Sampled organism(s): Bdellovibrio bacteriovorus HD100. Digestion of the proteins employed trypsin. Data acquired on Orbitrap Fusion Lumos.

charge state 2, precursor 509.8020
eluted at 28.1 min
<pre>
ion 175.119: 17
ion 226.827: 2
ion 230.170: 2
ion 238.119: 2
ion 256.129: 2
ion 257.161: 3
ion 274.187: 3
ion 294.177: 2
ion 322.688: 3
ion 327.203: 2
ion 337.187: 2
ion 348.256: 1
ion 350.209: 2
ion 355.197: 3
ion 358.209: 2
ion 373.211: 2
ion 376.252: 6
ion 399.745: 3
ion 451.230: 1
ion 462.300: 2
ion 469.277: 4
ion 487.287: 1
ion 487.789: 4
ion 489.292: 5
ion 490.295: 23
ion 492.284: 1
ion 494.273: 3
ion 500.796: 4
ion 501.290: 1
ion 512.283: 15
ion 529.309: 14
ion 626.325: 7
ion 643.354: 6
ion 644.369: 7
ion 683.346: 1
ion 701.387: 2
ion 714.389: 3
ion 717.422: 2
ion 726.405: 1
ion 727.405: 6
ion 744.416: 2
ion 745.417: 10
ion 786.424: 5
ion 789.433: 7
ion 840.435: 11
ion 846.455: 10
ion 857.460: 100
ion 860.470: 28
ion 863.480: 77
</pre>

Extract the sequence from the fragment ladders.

Given a precursor m/z of 509.8020 and a charge of 2+, the neutral mass equals 1017.589 Da.

Here is the y series, read from the C-terminus and starting from water plus a proton (19.018):
y1 175.119: +156.101 = R
y2 274.187: +99.068 = V
y? 529.309: +255.122 = residues left unassigned
y? 643.354: +114.045 = N
From the last y ion up to MH+: 375.24 = A with the terminal +304.21

The b-ion series, read from the N-terminus, with a start of 1.007 (one proton):
b1 376.252: +375.245 = A with the terminal +304.21
b2 490.295: +114.043 = N
b4 644.369: +154.074 = perhaps G + P (order unknown)
b5 745.417: +101.048 = T
The last b ion falls 255.17 short of MH+ minus water, which corresponds to perhaps R + V (order unknown)

What the steps support is (tmtpro)-AN[gap 154.074]TVR; they leave the rest open.

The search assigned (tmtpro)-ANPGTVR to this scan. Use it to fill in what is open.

154.074 Da is PG, whose residues add up to 154.074.
Total: 1017.589 Da calculated, 1017.589 Da from the precursor.

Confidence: 0.99
Assigned peaks: y1 = 175.119, PGT-H2O internal = 238.119, PGT internal = 256.129, y2-NH3 = 257.161, y2 = 274.187, a1 = 348.256, PGTV internal = 355.197, y3-NH3 = 358.209, b1 = 376.252, a2 = 462.300, b2 = 490.295, p-H2O^2 = 500.796, p-NH3^2 = 501.290, y5-NH3 = 512.283, y5 = 529.309, y6-NH3 = 626.325, y6 = 643.354, b4 = 644.369, a5 = 717.422, b5-H2O = 727.405, b5 = 745.417